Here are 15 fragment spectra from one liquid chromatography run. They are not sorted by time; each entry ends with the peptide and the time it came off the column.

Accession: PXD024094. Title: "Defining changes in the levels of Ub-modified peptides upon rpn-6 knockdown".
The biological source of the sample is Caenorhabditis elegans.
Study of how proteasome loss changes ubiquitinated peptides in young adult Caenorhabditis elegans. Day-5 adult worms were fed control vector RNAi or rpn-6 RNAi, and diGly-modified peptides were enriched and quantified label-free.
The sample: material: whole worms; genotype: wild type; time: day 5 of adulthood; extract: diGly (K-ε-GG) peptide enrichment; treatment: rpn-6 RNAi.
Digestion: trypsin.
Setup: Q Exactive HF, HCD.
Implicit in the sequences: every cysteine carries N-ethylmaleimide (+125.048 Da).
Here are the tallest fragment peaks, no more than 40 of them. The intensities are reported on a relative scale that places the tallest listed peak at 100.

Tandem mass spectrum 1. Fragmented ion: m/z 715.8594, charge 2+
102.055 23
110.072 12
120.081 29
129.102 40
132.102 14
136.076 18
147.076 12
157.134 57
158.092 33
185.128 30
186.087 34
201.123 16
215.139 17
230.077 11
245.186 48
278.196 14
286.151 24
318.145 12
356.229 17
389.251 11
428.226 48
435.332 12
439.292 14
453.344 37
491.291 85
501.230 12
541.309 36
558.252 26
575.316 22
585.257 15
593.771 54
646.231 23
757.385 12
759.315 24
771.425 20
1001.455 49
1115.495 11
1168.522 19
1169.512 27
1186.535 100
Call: NAK[GG]LSEEDNAIL
ID confidence: confident
Close rivals: -
Fragment assignments: 102.055 is Imm-E | 132.102 is y_1 | 157.134 is int(AI-CO) | 158.092 is a_2 | 185.128 is int(AI) | 186.087 is b_2 | 201.123 is int(LS) | 230.077 is int(DN) | 245.186 is y_2 | 356.229 is int(K[GG]L) | 428.226 is b_3 | 501.230 is b_8²⁺ | 541.309 is b_4 | 558.252 is b_9²⁺ | 585.257 is b_10-NH3²⁺ | 593.771 is b_10²⁺ | 757.385 is b_6 | 1001.455 is b_8 | 1115.495 is b_9 | 1168.522 is b_10-H2O | 1169.512 is b_10-NH3 | 1186.535 is b_10
Retention time: 51.6 min

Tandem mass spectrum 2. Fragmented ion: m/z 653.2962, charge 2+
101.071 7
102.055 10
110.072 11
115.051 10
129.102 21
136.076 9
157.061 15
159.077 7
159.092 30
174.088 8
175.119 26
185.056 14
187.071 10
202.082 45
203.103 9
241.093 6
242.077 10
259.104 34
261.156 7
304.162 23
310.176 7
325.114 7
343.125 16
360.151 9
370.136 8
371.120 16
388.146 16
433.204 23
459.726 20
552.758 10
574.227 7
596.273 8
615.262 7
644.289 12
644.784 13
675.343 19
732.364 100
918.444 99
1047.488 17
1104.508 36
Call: SNGEWGK[GG]EER
ID confidence: confident
Close rivals: -
Fragment assignments: 102.055 is Imm-E | 159.077 is int(GE-CO) | 159.092 is Imm-W | 174.088 is a_2 | 175.119 is y_1 | 185.056 is b_2-NH3 | 187.071 is int(GE) | 202.082 is b_2 | 241.093 is b_3-H2O | 242.077 is b_3-NH3 | 259.104 is b_3 | 304.162 is y_2 | 360.151 is a_4 | 370.136 is b_4-H2O | 371.120 is b_4-NH3 | 388.146 is b_4 | 433.204 is y_3 | 459.726 is y_6²⁺ | 552.758 is y_8²⁺ | 574.227 is b_5 | 644.289 is precursor-H2O²⁺ | 644.784 is precursor-NH3²⁺ | 675.343 is y_4 | 732.364 is y_5 | 918.444 is y_6 | 1047.488 is y_7 | 1104.508 is y_8
Retention time: 22.7 min

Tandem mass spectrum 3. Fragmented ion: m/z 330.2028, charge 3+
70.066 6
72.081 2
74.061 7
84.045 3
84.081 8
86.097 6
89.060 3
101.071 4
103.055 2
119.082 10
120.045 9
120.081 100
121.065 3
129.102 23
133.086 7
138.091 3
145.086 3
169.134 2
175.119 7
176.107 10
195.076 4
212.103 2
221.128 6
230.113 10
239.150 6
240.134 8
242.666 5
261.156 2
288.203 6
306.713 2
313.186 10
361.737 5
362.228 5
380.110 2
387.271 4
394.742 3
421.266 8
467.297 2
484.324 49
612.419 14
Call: FTQKPVLR
ID confidence: confident
Close rivals: -
Fragment assignments: 70.066 is Imm-P | 72.081 is Imm-V | 74.061 is Imm-T | 84.045 is Imm-Q-NH3 | 84.081 is Imm-K-NH3 | 86.097 is Imm-L/I | 101.071 is Imm-Q | 120.081 is Imm-F | 175.119 is y_1 | 212.103 is int(TQ-H2O) | 221.128 is a_2 | 230.113 is int(TQ) | 242.666 is y_4²⁺ | 288.203 is y_2 | 306.713 is y_5²⁺ | 362.228 is y_6-NH3²⁺ | 387.271 is y_3 | 421.266 is y_7²⁺ | 467.297 is y_4-NH3 | 484.324 is y_4 | 612.419 is y_5
Retention time: 30.3 min

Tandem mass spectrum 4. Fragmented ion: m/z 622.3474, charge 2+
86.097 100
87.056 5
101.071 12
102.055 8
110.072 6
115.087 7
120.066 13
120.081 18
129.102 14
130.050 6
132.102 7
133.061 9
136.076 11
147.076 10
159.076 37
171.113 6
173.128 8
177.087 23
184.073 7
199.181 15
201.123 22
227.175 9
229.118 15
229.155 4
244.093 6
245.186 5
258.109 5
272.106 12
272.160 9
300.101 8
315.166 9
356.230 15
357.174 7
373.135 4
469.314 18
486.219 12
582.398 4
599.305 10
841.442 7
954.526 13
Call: LDQELK[GG]LIGT
ID confidence: confident
Close rivals: -
Fragment assignments: 86.097 is Imm-L/I | 101.071 is Imm-Q | 102.055 is y_1-H2O | 120.066 is y_1 | 159.076 is y_2-H2O | 171.113 is int(IG) | 177.087 is y_2 | 199.181 is int(LI-CO) | 201.123 is a_2 | 227.175 is int(LI) | 229.118 is b_2 | 244.093 is int(DQ) | 258.109 is int(QE) | 272.160 is y_3-H2O | 356.230 is int(LK[GG]) | 357.174 is b_3 | 373.135 is int(DQE) | 469.314 is int(LK[GG]L) | 486.219 is b_4 | 582.398 is int(LK[GG]LI) | 599.305 is b_5 | 841.442 is b_6 | 954.526 is b_7
Retention time: 61.0 min

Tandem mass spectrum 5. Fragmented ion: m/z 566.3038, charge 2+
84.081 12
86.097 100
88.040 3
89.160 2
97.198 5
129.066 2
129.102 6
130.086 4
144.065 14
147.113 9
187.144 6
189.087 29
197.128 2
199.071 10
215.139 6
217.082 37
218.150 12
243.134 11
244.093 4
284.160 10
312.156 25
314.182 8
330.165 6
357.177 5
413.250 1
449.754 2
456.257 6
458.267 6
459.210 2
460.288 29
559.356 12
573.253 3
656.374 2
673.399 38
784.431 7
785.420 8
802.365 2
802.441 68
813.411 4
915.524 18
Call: DTIENVK[GG]AK
ID confidence: confident
Close rivals: -
Fragment assignments: 84.081 is Imm-K-NH3 | 86.097 is Imm-L/I | 88.040 is a_1 | 129.102 is y_1-H2O | 130.086 is y_1-NH3 | 147.113 is y_1 | 187.144 is int(TI-CO) | 189.087 is a_2 | 197.128 is int(TI-H2O) | 199.071 is b_2-H2O | 215.139 is int(TI) | 217.082 is b_2 | 218.150 is y_2 | 243.134 is int(IE) | 244.093 is int(EN) | 312.156 is b_3-H2O | 314.182 is int(K[GG]A) | 330.165 is b_3 | 357.177 is int(IEN) | 413.250 is int(VK[GG]A) | 449.754 is y_7-NH3²⁺ | 456.257 is int(NVK[GG]) | 458.267 is y_7²⁺ | 459.210 is b_4 | 460.288 is y_3 | 559.356 is y_4 | 573.253 is b_5 | 656.374 is y_5-NH3 | 673.399 is y_5 | 784.431 is y_6-H2O | 785.420 is y_6-NH3 | 802.441 is y_6 | 915.524 is y_7
Retention time: 25.6 min

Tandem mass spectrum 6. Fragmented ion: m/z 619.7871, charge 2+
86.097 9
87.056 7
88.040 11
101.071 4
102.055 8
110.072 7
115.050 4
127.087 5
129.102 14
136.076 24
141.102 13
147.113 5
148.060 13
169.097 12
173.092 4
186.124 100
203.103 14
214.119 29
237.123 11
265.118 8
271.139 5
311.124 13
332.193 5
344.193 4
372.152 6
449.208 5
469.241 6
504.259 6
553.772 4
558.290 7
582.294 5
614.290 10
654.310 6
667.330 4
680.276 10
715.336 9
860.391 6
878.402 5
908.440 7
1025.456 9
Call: NVGDQAK[GG]TYE
ID confidence: confident
Close rivals: -
Fragment assignments: 87.056 is a_1 | 88.040 is Imm-D | 101.071 is Imm-Q | 102.055 is Imm-E | 136.076 is Imm-Y | 148.060 is y_1 | 186.124 is a_2 | 214.119 is b_2 | 237.123 is int(TY-CO) | 265.118 is int(TY) | 271.139 is b_3 | 311.124 is y_2 | 344.193 is int(K[GG]T) | 372.152 is int(GDQA) | 654.310 is y_4 | 1025.456 is y_8
Retention time: 28.0 min

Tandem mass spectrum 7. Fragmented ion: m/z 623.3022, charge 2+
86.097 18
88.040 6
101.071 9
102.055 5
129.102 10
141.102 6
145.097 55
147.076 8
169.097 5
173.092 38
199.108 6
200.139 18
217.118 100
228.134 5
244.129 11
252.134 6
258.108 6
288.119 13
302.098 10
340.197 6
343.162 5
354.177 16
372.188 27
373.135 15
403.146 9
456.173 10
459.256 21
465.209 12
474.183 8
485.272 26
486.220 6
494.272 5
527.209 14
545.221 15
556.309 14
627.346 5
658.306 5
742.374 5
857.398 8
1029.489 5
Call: TADDAAIEK[GG]PT
ID confidence: confident
Close rivals: -
Fragment assignments: 86.097 is Imm-L/I | 88.040 is Imm-D | 102.055 is y_1-H2O | 145.097 is a_2 | 173.092 is b_2 | 199.108 is y_2-H2O | 217.118 is y_2 | 258.108 is int(DAA) | 288.119 is b_3 | 302.098 is int(ADD) | 340.197 is int(K[GG]P) | 354.177 is int(EK[GG]-H2O) | 372.188 is int(EK[GG]) | 373.135 is int(ADDA) | 403.146 is b_4 | 456.173 is b_5-H2O | 459.256 is y_3 | 474.183 is b_5 | 485.272 is int(IEK[GG]) | 527.209 is b_6-H2O | 545.221 is b_6 | 556.309 is int(AIEK[GG]) | 658.306 is b_7 | 1029.489 is b_9
Retention time: 32.2 min

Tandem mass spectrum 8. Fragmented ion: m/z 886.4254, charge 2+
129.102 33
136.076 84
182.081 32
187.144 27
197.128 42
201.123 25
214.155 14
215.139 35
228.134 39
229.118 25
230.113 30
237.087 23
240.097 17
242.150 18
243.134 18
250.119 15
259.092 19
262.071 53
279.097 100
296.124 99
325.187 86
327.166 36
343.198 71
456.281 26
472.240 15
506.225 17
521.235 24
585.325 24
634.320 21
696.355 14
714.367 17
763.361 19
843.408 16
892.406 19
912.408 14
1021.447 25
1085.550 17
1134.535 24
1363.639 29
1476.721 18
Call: LTQLEEEK[GG]YDINY
ID confidence: confident
Close rivals: -
Fragment assignments: 136.076 is Imm-Y | 182.081 is y_1 | 187.144 is a_2 | 197.128 is b_2-H2O | 201.123 is int(DI-CO) | 214.155 is int(QL-CO) | 215.139 is b_2 | 228.134 is int(IN) | 229.118 is int(DI) | 230.113 is int(TQ) | 242.150 is int(QL) | 243.134 is int(LE) | 259.092 is int(EE) | 279.097 is y_2-NH3 | 296.124 is y_2 | 325.187 is b_3-H2O | 343.198 is b_3 | 456.281 is b_4 | 472.240 is int(TQLE) | 506.225 is y_4-H2O | 521.235 is y_7-NH3²⁺ | 585.325 is b_5 | 634.320 is int(K[GG]YDI) | 696.355 is b_6-H2O | 714.367 is b_6 | 843.408 is b_7 | 912.408 is y_6-NH3 | 1085.550 is b_8 | 1363.639 is b_10 | 1476.721 is b_11
Retention time: 56.1 min

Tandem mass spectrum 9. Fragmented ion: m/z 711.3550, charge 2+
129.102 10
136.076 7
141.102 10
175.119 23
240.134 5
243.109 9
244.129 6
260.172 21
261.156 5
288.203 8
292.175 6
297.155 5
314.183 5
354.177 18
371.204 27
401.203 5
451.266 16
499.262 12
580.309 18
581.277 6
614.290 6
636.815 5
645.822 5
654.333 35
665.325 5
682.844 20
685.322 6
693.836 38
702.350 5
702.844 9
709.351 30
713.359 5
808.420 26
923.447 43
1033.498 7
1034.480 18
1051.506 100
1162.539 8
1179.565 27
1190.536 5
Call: K[GG]QQDVEEYIR
ID confidence: confident
Close rivals: -
Fragment assignments: 136.076 is Imm-Y | 175.119 is y_1 | 288.203 is y_2 | 354.177 is b_2-NH3 | 371.204 is b_2 | 451.266 is y_3 | 499.262 is b_3 | 580.309 is y_4 | 581.277 is y_9-H2O²⁺ | 614.290 is b_4 | 702.350 is precursor-H2O²⁺ | 702.844 is precursor-NH3²⁺ | 709.351 is y_5 | 713.359 is b_5 | 808.420 is y_6 | 923.447 is y_7 | 1033.498 is y_8-H2O | 1034.480 is y_8-NH3 | 1051.506 is y_8 | 1162.539 is y_9-NH3 | 1179.565 is y_9
Retention time: 38.4 min

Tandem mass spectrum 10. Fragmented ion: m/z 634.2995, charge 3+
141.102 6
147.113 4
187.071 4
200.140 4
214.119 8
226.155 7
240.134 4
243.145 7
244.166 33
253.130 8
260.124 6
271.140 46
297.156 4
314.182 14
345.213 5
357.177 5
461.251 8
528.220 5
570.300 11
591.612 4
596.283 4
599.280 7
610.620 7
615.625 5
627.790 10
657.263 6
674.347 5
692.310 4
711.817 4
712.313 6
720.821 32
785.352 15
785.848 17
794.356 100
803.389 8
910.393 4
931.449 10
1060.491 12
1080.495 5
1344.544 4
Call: AK[GG]FGEGHEQENTNTPK
ID confidence: confident
Close rivals: -
Fragment assignments: 147.113 is y_1 | 187.071 is int(GE) | 226.155 is y_2-H2O | 244.166 is y_2 | 297.156 is b_2-NH3 | 314.182 is b_2 | 345.213 is y_3 | 461.251 is b_3 | 599.280 is y_10²⁺ | 610.620 is y_15³⁺ | 627.790 is y_11²⁺ | 674.347 is y_6 | 692.310 is y_12²⁺ | 711.817 is y_13-H2O²⁺ | 712.313 is y_13-NH3²⁺ | 720.821 is y_13²⁺ | 785.352 is y_14-H2O²⁺ | 785.848 is y_14-NH3²⁺ | 794.356 is y_14²⁺ | 803.389 is y_7 | 931.449 is y_8 | 1060.491 is y_9 | 1080.495 is b_9-H2O
Retention time: 22.2 min

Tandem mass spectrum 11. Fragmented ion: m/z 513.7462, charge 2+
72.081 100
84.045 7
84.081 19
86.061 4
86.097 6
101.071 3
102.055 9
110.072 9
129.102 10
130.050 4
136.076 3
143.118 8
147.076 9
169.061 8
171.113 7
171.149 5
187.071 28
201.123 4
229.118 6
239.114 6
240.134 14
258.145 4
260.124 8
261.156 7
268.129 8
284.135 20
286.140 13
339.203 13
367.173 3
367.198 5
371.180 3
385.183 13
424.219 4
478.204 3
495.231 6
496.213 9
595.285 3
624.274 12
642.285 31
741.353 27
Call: EGVVEQTHQ
ID confidence: confident
Close rivals: -
Fragment assignments: 72.081 is Imm-V | 84.045 is Imm-E-H2O | 101.071 is Imm-Q | 102.055 is a_1 | 110.072 is Imm-H | 130.050 is y_1-NH3 | 147.076 is y_1 | 169.061 is b_2-H2O | 187.071 is b_2 | 201.123 is int(VE-CO) | 229.118 is int(VE) | 239.114 is int(TH) | 258.145 is a_3 | 268.129 is b_3-H2O | 284.135 is y_2 | 286.140 is b_3 | 367.173 is y_3-H2O | 367.198 is b_4-H2O | 371.180 is y_6²⁺ | 385.183 is y_3 | 495.231 is y_4-H2O | 496.213 is y_4-NH3 | 624.274 is y_5-H2O | 642.285 is y_5 | 741.353 is y_6
Retention time: 21.5 min

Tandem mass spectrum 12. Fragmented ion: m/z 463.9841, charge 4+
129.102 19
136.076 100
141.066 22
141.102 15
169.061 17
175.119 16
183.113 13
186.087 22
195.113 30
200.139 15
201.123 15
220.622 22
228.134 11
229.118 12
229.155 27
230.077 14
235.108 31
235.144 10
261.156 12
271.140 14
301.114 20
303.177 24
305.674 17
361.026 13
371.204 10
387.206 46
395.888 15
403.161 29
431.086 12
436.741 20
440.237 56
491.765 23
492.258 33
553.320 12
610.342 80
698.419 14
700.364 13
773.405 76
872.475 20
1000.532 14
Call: ANDFYK[GG]QVYGLHQR
ID confidence: confident
Close rivals: -
Fragment assignments: 136.076 is Imm-Y | 169.061 is b_2-NH3 | 175.119 is y_1 | 186.087 is b_2 | 200.139 is int(QV-CO) | 220.622 is y_3²⁺ | 228.134 is int(QV) | 230.077 is int(ND) | 301.114 is b_3 | 303.177 is y_2 | 305.674 is y_5²⁺ | 371.204 is int(K[GG]Q) | 387.206 is y_6²⁺ | 436.741 is y_7²⁺ | 440.237 is y_3 | 492.258 is y_8-NH3²⁺ | 553.320 is y_4 | 610.342 is y_5 | 773.405 is y_6 | 872.475 is y_7 | 1000.532 is y_8
Retention time: 47.2 min

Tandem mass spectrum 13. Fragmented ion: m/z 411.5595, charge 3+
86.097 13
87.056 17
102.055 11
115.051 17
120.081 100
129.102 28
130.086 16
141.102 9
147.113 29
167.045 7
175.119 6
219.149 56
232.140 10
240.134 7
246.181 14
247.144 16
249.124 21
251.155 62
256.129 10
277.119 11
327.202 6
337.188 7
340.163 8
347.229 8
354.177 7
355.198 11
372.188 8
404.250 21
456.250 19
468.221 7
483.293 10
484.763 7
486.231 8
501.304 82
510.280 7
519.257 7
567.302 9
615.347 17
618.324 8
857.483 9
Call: VFEK[GG]NPGTVK
ID confidence: confident
Close rivals: -
Fragment assignments: 87.056 is Imm-N | 102.055 is Imm-E | 120.081 is Imm-F | 129.102 is y_1-H2O | 130.086 is y_1-NH3 | 147.113 is y_1 | 219.149 is a_2 | 246.181 is y_2 | 247.144 is b_2 | 249.124 is int(FE-CO) | 251.155 is y_5²⁺ | 256.129 is int(PGT) | 277.119 is int(FE) | 347.229 is y_3 | 354.177 is int(EK[GG]-H2O) | 355.198 is int(PGTV) | 372.188 is int(EK[GG]) | 404.250 is y_4 | 468.221 is int(EK[GG]N-H2O) | 483.293 is y_5-H2O | 484.763 is y_8-H2O²⁺ | 486.231 is int(EK[GG]N) | 501.304 is y_5 | 519.257 is int(FEK[GG]) | 567.302 is y_9²⁺ | 615.347 is y_6 | 618.324 is b_4 | 857.483 is y_7
Retention time: 28.3 min

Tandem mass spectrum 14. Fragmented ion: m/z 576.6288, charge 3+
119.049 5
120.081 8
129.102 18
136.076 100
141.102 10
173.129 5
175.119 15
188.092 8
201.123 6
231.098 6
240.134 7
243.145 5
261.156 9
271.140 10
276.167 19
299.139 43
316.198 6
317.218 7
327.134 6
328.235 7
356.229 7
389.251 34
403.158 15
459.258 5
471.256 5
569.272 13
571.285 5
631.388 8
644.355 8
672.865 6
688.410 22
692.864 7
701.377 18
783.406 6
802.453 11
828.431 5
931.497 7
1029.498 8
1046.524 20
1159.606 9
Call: YYK[GG]IDENGK[GG]ITR
ID confidence: probable
Close rivals: -
Fragment assignments: 136.076 is Imm-Y | 175.119 is y_1 | 276.167 is y_2 | 299.139 is a_2 | 316.198 is y_4²⁺ | 327.134 is b_2 | 328.235 is int(K[GG]I-CO) | 356.229 is int(K[GG]I) | 389.251 is y_3 | 471.256 is int(K[GG]ID) | 569.272 is b_3 | 631.388 is y_4 | 688.410 is y_5 | 692.864 is y_10-NH3²⁺ | 701.377 is y_10²⁺ | 802.453 is y_6 | 931.497 is y_7 | 1029.498 is y_8-NH3 | 1046.524 is y_8 | 1159.606 is y_9
Retention time: 34.8 min

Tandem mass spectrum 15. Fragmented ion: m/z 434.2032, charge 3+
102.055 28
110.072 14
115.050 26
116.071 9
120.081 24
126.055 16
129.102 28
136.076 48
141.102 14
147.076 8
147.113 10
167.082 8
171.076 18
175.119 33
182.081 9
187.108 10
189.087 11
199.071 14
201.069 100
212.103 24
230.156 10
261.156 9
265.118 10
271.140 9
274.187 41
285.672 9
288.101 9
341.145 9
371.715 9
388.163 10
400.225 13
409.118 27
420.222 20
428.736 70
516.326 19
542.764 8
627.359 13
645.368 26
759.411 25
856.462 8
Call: ESCPNEK[GG]VR
ID confidence: confident
Close rivals: -
Fragment assignments: 102.055 is a_1 | 175.119 is y_1 | 189.087 is a_2 | 199.071 is b_2-H2O | 274.187 is y_2 | 341.145 is int(PNE) | 420.222 is y_6-NH3²⁺ | 428.736 is y_6²⁺ | 516.326 is y_3 | 542.764 is y_7²⁺ | 627.359 is y_4-H2O | 645.368 is y_4 | 759.411 is y_5 | 856.462 is y_6
Retention time: 26.4 min